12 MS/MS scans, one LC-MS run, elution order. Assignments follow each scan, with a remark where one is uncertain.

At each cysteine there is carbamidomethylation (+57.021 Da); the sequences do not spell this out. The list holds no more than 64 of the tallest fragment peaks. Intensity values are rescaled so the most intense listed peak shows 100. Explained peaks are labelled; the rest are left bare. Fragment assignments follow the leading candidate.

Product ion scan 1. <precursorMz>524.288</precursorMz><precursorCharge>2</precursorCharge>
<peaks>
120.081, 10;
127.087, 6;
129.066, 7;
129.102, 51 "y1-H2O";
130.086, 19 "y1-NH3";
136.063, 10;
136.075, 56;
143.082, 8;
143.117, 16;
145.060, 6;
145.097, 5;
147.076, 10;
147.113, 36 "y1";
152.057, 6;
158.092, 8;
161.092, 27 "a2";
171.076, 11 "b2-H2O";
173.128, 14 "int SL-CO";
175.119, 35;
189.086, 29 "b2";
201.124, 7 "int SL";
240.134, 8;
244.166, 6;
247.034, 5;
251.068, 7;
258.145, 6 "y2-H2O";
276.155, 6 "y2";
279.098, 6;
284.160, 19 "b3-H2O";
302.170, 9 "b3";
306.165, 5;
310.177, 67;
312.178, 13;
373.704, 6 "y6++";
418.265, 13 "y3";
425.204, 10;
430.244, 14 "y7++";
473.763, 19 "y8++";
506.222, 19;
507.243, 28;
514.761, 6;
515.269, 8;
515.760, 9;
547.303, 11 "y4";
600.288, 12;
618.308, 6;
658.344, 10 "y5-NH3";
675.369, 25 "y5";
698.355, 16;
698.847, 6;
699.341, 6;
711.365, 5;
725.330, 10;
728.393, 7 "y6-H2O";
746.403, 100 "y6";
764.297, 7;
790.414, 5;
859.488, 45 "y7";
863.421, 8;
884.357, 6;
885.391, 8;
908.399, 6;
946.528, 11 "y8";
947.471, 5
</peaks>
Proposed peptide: TSLAQEK[Methyl]EK
Chance of being right: 90%

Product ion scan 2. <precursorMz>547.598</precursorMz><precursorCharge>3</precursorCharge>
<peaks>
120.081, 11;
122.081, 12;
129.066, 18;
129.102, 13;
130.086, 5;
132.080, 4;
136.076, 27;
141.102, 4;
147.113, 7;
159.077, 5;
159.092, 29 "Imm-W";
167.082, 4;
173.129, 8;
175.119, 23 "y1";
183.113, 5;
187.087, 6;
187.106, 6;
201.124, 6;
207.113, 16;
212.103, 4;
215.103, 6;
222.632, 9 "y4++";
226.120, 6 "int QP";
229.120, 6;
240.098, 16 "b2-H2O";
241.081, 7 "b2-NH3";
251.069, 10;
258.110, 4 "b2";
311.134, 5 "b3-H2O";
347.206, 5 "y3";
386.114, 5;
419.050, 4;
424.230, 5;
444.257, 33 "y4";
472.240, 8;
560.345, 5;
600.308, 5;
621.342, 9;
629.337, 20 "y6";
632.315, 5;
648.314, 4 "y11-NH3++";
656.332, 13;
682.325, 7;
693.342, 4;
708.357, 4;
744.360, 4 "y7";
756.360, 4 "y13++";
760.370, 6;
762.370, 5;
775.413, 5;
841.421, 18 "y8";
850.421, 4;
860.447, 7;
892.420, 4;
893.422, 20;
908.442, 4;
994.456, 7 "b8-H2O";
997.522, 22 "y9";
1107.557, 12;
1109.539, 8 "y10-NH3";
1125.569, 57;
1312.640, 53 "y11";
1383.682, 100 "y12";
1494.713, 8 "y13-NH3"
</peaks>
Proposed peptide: EQAWQ[Deamidated]RPDGQPATR
Chance of being right: 85%
Also possible: something else 15%

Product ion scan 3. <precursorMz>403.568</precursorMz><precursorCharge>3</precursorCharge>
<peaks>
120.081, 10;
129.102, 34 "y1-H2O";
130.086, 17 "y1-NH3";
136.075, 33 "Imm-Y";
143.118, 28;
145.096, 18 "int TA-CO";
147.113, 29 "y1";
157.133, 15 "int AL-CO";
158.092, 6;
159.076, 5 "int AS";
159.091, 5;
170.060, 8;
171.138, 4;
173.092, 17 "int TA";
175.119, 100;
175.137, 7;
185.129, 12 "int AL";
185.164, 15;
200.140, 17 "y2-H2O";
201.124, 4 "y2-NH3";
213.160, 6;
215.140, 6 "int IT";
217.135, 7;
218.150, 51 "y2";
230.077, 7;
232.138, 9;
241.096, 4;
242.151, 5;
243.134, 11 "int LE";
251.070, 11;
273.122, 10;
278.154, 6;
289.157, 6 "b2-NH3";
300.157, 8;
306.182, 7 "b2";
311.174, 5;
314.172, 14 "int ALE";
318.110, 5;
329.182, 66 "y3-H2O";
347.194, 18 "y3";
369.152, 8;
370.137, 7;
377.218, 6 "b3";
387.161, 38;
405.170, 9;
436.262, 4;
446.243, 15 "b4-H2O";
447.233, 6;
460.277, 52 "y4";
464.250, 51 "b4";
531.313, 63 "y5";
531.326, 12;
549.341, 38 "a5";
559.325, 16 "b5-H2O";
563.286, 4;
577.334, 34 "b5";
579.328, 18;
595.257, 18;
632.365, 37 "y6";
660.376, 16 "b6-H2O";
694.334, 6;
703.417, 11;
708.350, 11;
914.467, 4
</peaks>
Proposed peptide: YK[Methyl]ASITALEAK
Chance of being right: 85%
Also possible: something else 15%

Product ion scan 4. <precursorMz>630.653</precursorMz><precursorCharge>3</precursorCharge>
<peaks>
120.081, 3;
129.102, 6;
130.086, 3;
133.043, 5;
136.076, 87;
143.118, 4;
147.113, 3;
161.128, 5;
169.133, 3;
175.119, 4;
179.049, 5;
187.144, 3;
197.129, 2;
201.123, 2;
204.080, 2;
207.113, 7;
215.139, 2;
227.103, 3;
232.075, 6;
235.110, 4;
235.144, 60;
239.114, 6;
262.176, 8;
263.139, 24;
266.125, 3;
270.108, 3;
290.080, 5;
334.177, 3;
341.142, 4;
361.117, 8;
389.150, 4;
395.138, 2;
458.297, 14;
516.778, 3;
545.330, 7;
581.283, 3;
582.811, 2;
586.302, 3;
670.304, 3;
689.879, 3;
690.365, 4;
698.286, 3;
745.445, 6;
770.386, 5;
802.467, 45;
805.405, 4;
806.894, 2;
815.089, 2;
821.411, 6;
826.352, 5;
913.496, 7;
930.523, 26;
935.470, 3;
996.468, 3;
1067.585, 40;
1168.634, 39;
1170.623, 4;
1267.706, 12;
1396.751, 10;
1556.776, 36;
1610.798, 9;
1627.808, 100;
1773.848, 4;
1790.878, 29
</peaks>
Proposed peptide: not identified

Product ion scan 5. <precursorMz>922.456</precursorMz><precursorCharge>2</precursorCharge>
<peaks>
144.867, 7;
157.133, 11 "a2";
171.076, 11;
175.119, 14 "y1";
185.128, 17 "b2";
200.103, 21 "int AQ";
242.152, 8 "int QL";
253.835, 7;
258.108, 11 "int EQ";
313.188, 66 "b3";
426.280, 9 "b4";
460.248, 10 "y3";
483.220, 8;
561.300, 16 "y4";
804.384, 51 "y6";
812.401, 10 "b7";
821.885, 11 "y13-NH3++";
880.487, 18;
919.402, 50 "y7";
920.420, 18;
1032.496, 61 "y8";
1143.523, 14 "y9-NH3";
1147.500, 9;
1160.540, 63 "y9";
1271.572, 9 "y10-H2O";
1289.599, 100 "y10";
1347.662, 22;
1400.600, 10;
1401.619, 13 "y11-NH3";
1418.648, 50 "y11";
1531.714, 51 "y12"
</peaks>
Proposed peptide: IAQLEEQLDNETK[Formyl]ER
Chance of being right: 90%

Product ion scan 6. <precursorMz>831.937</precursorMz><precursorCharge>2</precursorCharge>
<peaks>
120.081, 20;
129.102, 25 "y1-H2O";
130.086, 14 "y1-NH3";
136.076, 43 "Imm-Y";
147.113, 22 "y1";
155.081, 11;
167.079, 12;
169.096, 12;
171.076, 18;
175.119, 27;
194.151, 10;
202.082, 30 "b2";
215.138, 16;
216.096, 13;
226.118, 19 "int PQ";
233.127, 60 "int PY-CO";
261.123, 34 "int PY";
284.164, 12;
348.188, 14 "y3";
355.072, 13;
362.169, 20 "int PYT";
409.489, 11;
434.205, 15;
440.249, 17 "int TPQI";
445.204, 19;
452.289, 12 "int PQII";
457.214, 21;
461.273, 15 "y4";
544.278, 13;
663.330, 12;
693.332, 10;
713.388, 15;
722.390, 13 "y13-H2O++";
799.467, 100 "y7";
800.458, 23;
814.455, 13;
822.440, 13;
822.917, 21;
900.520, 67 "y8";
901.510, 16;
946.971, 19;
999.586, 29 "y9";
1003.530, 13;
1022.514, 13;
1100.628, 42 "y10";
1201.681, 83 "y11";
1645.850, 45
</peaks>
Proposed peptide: SNPYTTVTPQIINSK
Chance of being right: 99%

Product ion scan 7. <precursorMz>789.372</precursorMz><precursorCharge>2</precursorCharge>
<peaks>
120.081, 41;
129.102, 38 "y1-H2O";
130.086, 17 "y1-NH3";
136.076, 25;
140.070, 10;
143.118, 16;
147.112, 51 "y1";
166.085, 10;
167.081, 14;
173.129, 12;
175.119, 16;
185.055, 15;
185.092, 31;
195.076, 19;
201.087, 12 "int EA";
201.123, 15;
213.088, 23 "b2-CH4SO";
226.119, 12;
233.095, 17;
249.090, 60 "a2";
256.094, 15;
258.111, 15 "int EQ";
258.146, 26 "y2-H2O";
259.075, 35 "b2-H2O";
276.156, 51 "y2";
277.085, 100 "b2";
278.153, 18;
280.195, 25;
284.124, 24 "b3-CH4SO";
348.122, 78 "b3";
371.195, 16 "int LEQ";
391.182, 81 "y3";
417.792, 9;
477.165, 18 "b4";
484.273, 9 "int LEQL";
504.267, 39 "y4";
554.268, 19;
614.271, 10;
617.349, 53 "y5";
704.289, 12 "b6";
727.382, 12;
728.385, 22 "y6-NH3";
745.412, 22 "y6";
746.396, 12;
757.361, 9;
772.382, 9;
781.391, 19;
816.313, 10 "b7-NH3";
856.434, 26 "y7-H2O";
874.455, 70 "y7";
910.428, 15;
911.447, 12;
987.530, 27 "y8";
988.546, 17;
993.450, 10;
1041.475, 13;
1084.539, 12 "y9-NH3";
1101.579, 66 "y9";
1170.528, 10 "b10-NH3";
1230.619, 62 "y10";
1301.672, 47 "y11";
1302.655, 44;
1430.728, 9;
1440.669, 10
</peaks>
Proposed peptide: M[Oxidation]EAENLEQLIDQ[Deamidated]K
Chance of being right: 99%

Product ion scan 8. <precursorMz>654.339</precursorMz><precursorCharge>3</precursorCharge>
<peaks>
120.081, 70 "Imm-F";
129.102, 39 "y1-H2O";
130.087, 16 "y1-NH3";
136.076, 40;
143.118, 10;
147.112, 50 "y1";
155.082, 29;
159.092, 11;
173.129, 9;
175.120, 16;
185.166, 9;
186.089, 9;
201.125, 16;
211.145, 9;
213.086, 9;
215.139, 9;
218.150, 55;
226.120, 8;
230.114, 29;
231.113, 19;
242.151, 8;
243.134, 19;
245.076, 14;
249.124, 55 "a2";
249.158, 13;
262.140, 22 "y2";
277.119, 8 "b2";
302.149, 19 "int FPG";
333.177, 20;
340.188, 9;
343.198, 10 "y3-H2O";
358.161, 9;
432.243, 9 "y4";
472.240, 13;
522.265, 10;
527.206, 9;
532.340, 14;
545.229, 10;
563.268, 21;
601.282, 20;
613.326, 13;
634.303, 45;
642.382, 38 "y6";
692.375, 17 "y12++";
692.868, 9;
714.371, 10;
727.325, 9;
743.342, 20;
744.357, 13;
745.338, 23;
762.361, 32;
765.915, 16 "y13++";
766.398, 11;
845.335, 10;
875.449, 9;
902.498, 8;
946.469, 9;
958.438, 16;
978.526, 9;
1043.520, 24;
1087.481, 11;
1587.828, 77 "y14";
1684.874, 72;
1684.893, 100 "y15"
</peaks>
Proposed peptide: EFPGFLENQK[Methyl]DPLAVDK
Chance of being right: 60%
Also possible: EFPGFLE[Methyl]NQKDPLAVDK 15%; EFPGFLENQKD[Methyl]PLAVDK 15%
Same sequence; the site is what is uncertain.

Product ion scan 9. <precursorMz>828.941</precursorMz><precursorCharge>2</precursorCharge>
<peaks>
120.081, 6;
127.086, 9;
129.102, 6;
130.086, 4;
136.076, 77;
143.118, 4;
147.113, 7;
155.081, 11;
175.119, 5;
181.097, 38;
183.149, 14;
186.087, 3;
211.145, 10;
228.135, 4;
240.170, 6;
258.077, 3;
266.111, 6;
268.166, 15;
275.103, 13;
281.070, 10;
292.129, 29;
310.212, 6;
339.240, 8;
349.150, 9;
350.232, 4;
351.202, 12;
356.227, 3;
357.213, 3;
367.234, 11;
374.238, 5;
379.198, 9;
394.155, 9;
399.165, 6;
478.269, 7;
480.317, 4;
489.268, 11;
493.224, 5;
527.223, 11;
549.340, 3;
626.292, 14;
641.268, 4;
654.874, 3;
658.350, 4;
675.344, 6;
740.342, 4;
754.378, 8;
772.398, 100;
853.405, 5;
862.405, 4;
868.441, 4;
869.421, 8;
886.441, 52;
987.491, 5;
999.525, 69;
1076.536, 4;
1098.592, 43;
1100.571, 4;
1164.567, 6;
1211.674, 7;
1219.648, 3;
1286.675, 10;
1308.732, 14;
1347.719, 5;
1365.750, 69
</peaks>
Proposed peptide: none found

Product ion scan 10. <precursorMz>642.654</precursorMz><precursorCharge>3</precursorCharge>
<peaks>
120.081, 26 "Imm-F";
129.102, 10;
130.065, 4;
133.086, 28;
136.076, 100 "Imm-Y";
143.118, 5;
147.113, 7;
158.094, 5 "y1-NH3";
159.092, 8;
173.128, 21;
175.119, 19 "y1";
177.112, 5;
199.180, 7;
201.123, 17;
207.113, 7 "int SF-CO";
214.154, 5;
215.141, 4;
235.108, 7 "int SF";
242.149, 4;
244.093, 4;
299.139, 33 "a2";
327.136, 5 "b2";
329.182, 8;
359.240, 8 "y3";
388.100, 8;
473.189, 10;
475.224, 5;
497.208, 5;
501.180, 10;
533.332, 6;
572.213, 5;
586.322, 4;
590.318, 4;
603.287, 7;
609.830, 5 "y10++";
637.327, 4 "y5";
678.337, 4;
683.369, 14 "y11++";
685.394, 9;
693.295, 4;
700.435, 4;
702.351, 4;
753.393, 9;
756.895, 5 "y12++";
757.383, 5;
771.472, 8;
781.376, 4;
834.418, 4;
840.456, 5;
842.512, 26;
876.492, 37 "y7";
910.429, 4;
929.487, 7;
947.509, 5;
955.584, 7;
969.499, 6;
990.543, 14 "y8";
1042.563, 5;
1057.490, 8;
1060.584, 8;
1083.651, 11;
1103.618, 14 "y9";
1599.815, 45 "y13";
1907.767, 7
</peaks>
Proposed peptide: YYSFFDLNPK[Methyl]YDAIR
Chance of being right: 85%
Also possible: something else 15%

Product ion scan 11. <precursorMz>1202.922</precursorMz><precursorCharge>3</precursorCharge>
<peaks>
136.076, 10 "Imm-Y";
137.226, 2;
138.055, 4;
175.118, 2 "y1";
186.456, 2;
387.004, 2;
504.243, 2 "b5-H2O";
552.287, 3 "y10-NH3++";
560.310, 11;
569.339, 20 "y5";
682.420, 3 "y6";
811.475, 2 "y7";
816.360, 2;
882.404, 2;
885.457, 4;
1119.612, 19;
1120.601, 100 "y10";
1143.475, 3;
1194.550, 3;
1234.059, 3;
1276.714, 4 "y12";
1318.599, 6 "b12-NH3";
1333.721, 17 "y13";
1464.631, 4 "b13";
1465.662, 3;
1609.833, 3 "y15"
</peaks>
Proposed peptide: ATVYSVEQDNDLELADAYYLGGVPPDQ[Deamidated]LPPSLR
Chance of being right: 85%
Also possible: something else 15%

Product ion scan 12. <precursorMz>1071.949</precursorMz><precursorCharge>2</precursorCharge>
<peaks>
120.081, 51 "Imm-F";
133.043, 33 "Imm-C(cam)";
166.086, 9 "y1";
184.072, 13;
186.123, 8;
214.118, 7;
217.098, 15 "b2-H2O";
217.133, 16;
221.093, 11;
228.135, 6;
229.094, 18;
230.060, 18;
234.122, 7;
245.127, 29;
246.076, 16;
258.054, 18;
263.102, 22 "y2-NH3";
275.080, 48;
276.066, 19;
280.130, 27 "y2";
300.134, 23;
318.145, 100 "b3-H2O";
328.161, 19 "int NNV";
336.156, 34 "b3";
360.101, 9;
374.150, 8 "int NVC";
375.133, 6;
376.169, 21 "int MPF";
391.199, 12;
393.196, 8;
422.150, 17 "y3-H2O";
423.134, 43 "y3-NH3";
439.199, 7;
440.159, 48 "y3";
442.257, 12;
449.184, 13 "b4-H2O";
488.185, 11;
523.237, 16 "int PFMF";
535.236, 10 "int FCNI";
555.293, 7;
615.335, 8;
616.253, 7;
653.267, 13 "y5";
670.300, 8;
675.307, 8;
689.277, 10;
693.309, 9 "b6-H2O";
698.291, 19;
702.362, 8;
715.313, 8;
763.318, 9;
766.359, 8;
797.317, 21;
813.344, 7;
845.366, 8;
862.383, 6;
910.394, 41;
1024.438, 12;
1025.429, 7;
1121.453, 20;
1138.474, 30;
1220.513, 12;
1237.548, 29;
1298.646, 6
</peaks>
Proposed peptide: FSTMPFMFCNINNVCNF
Chance of being right: 90%

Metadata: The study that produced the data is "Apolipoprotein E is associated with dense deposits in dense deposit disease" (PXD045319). The biological material was derived from Homo sapiens. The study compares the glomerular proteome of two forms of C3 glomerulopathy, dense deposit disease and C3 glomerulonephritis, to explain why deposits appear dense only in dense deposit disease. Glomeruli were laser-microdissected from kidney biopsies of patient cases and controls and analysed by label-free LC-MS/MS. Experimental condition: material: laser-microdissected glomeruli (FFPE kidney biopsy). Enzymatic digestion was performed using trypsin.